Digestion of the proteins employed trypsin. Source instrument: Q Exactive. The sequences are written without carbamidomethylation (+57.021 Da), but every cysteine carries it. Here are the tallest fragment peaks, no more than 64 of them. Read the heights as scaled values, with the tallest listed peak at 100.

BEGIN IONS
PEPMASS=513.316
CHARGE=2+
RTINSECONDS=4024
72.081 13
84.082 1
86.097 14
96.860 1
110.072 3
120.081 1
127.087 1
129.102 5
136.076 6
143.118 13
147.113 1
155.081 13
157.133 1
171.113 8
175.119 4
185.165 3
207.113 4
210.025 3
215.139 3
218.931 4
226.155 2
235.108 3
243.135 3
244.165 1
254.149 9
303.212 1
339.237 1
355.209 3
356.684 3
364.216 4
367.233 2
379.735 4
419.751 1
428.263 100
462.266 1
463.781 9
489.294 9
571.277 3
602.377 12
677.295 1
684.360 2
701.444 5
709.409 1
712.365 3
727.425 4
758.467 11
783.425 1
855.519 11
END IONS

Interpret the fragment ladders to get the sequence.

Neutral precursor mass: 1024.617 Da, from m/z 513.316 at charge 2+.

y series read C-terminus first; origin at water plus a proton (19.018):
y1 147.113: +128.095 = K
y2 303.212: +156.099 = R
y3 489.294: +186.082 = W
y4 602.377: +113.083 = L/I
y5 701.444: +99.067 = V
y6 758.467: +57.023 = G
y7 855.519: +97.052 = P
Spacing between the final y ion and MH+: 170.11 = possibly A + V, or G + L/I

Sequence with mass gaps: {170.11}PGVLWRK. L = Leu or Ile.

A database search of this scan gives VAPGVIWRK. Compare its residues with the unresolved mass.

170.11 Da is VA, whose residues add up to 170.106.
Whole peptide: calculated 1024.618 Da, measured 1024.617.

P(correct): 99%
Fragment annotation:
72.081  imm V
84.082  imm K-NH3
86.097  imm L/I
127.087  int PG-CO
129.102  y1-H2O
143.118  a2
147.113  y1
155.081  int PG
171.113  b2
254.149  int PGV
303.212  y2
367.233  int PGVI
379.735  y6^2
419.751  y7-NH3^2
428.263  y7^2
463.781  y8^2
489.294  y3
602.377  y4
701.444  y5
709.409  int PGVIWR
758.467  y6
855.519  y7